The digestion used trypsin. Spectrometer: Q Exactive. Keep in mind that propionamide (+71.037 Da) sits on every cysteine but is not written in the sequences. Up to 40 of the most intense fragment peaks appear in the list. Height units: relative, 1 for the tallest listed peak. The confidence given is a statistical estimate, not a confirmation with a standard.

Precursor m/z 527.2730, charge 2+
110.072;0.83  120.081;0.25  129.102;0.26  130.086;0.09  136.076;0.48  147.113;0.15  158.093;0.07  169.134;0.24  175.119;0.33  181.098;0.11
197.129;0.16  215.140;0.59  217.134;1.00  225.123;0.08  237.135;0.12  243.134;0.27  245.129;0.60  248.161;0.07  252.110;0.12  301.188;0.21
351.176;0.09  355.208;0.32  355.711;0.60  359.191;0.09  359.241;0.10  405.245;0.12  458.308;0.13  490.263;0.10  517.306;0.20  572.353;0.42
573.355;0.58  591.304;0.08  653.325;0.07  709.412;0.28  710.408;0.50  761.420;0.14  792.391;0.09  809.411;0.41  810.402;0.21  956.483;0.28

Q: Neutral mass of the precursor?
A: Computed: 1052.531 Da. Method: (m/z − 1.00728) × 2.

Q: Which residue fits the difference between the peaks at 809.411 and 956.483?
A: A gap of 147.072 fits phenylalanine (F), residue mass 147.068.

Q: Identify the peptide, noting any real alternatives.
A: PFVGYNQTK - 99%

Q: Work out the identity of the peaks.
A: y1 at 147.11; y2 at 248.16; y4 at 490.26; y5 at 653.33; y7 at 809.41; y8 at 956.48; b2 at 245.13; y1-H2O at 129.10; y1-NH3 at 130.09; y3-NH3 at 359.19; y7-NH3 at 792.39; a2 at 217.13; immonium F at 120.08; immonium Y at 136.08

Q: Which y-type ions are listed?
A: y1, y2, y4, y5, y7 and y8.

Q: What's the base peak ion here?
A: m/z: 217.134 | Ion: a2 | Description: the first 2 residues (PF), charge 1+, minus CO

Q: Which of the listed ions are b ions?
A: b2.

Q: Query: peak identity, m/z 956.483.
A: The identity of the m/z 956.483 peak is y8: the last 8 residues (FVGYNQTK), charge 1+.